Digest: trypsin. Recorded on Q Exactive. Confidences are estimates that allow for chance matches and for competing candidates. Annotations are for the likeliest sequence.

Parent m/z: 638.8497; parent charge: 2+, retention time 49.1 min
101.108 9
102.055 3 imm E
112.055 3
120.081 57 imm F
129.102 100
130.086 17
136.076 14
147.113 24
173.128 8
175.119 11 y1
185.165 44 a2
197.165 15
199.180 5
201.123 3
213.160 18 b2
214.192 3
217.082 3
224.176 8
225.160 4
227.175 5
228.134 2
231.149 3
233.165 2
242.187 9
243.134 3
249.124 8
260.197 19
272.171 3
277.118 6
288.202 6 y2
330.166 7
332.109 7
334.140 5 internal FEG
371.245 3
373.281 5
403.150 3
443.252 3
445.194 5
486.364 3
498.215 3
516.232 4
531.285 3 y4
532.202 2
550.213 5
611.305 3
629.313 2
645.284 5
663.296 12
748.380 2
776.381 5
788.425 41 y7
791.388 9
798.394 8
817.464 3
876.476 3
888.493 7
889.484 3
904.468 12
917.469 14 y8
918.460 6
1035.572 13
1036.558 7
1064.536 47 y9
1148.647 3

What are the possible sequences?
IVFEGSLNELR
Probability correct: 99%
Other candidates: none
Probably mixed in: KLFADSELILK, 2+, precursor 638.88. Ions: y1 (147.113), b2 (242.187), y2 (260.197), y3 (373.281), y4 (486.364), b7 (791.388), y7 (817.464), y9 (1035.572), y10 (1148.647)